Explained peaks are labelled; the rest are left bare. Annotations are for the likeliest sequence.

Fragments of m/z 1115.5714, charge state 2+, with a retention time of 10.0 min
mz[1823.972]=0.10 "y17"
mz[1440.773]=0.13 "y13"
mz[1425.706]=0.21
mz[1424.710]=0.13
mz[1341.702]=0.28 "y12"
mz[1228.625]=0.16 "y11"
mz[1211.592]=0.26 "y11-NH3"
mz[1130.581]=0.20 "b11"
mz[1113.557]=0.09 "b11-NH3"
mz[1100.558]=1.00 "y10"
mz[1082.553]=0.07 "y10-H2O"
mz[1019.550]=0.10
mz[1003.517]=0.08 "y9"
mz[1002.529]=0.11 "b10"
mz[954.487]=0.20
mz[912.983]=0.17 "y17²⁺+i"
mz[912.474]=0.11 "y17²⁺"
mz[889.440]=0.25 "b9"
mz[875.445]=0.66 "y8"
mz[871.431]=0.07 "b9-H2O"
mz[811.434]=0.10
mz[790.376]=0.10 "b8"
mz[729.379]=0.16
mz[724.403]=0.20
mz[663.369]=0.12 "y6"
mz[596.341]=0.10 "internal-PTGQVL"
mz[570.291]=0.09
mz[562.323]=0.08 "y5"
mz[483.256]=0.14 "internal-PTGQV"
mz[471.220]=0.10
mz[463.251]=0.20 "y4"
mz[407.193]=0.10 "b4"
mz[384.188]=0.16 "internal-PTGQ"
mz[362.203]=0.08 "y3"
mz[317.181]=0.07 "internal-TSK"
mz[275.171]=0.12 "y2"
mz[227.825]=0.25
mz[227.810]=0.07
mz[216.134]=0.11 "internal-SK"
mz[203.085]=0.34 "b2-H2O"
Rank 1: YGVSPTGQVLQPQPDTVTSKQ (prob. 99%)
PTMs: none
Elemental formula: C97H156N26O34
Calculated mass: 2229.1277 Da
Mass error: +0.2 ppm
Intensity explained: 77%
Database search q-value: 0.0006
Observed mass: 2229.128 Da

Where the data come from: Enzyme used for proteolysis: trypsin. Tandem mass spectra were obtained on Orbitrap Exploris 240.